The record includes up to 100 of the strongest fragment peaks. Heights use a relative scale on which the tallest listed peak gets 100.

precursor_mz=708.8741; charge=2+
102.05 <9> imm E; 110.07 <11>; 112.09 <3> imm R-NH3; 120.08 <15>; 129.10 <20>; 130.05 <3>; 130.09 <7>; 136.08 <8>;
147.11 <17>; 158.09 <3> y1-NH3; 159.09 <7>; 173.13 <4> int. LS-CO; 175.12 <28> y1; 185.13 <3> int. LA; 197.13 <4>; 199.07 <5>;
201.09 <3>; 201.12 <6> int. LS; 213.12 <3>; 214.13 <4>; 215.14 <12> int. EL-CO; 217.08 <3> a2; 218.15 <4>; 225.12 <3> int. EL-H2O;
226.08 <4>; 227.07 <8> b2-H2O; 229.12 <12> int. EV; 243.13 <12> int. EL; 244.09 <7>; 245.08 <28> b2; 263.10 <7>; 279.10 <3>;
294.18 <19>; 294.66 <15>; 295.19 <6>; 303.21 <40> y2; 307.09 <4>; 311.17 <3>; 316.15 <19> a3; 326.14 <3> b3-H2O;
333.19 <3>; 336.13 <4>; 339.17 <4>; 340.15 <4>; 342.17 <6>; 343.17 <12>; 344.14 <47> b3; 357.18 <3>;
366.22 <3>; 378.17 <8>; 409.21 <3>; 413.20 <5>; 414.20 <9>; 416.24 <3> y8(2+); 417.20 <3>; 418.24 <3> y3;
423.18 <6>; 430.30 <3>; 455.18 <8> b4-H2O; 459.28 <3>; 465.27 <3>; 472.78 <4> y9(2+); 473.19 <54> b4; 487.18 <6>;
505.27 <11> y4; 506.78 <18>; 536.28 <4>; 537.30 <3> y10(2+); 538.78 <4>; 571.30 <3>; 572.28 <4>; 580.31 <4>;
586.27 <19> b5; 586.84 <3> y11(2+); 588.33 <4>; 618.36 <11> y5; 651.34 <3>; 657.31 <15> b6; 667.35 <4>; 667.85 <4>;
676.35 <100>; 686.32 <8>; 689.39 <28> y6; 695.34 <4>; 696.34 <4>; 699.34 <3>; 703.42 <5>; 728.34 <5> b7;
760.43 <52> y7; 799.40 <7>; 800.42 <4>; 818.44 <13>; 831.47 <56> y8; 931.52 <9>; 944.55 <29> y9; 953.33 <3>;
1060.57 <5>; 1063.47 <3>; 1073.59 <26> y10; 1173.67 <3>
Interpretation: [+27.9949]-SEVELAAALSDKR
Match probability: 90%
Other candidates: none
Modifications: formylation on the N-terminus; Molecular formula: C59H101N17O23; Matched intensity: 54%; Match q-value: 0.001; From protein: Lamin-B2 (LMNB2, Q03252); Residues: 159-171; Species: Homo sapiens; Order not fixed by the main ion series: S1-E2

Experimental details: Sample source (organism): Homo sapiens. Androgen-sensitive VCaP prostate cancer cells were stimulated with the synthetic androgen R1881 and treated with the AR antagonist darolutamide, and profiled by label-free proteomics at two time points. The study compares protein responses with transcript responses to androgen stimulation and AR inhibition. VCaP cells lysed in 5% SDS, trypsin digestion (S-trap), high-pH reverse phase fractionation into 6 fractions, 2 h nanoLC-MS/MS on Q Exactive Plus, label-free quantification with MaxQuant. Digestion was done with trypsin. Acquisition: HCD on Q Exactive Plus.